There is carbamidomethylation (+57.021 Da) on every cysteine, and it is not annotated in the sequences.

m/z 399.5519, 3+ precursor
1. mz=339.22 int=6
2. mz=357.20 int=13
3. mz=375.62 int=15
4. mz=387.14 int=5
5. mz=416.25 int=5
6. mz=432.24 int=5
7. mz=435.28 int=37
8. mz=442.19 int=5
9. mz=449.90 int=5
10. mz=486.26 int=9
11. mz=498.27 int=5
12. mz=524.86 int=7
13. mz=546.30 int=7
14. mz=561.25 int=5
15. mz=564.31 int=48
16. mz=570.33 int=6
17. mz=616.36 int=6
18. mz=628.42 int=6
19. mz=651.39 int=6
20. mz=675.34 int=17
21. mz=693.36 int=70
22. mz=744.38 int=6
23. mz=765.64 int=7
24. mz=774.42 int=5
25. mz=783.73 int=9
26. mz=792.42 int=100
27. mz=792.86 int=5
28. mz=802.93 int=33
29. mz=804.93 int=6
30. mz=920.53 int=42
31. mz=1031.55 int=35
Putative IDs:
#1 FEKVEEFIR - 99%
Modifications: none | Precursor error: +8.5 ppm | Bond coverage: 5 of 8
Peaks accounted for:
y3	435.28
y4	564.31
y5	693.36
y6	792.42
y7	920.53
y4-H2O	546.30
y5-H2O	675.34
y6-H2O	774.42
y8-H2O	1031.55

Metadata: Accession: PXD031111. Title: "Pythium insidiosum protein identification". Taxon: Pythium sp. PV So7. Conditions of this sample: strain: Pi-S; material: cell-free culture filtrate; medium: Sabouraud dextrose broth; time: 7 days; treatment: 37 °C (body temperature). Cleaved with trypsin. Data acquired on Bruker Daltonics micrOTOF series.